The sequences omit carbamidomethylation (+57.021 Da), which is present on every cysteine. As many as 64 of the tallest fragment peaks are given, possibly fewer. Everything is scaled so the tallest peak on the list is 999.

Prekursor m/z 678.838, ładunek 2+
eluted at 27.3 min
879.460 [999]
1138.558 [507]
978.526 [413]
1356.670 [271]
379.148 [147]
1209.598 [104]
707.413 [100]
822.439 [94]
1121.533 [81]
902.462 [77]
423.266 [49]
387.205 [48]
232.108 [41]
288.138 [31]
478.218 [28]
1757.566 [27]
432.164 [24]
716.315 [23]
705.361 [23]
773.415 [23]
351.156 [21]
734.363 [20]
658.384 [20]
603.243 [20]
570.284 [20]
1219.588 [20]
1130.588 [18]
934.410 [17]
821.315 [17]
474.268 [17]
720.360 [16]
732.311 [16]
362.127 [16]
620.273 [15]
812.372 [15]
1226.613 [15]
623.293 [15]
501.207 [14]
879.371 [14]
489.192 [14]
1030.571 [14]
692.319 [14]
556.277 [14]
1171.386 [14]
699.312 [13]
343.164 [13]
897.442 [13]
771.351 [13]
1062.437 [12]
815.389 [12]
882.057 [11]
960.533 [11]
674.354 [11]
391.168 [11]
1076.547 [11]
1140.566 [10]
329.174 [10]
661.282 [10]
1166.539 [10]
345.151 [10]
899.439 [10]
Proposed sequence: FACVGDGNLYLK
Confidence: very strong, 99%
Lower-ranked matches: none
Backbone bonds with an ion: 8 of 11 | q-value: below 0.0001 | Precursor neutral mass: 1355.661 Da
What each peak is: 379.148 b3, 423.266 y3, 478.218 b4, 707.413 y6, 821.315 b8, 822.439 y7, 879.460 y8, 934.410 b9, 960.533 y9-18, 978.526 y9, 1121.533 y10-17, 1138.558 y10, 1209.598 y11, 1356.670 precursor
Probably co-isolated: LNDLEDALQQAK (2+, m/z 679.36): 343.164 b3, 474.268 y4, 771.351 b7, 773.415 y7, 902.462 y8

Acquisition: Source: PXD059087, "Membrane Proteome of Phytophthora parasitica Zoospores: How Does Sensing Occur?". organism=Phytophthora nicotianae. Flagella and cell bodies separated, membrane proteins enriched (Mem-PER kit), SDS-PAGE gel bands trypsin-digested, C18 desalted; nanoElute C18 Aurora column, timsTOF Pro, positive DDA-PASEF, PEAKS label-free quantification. Experimental condition: material: zoospore flagella membrane fraction; time: zoospore stage; medium: V8 liquid medium, then 2% water agar for 7 days, zoospores released in water; extract: membrane-enriched (Mem-PER), SDS-PAGE gel band in-gel tryptic digest. Protein cleavage by trypsin. Run on timsTOF Pro.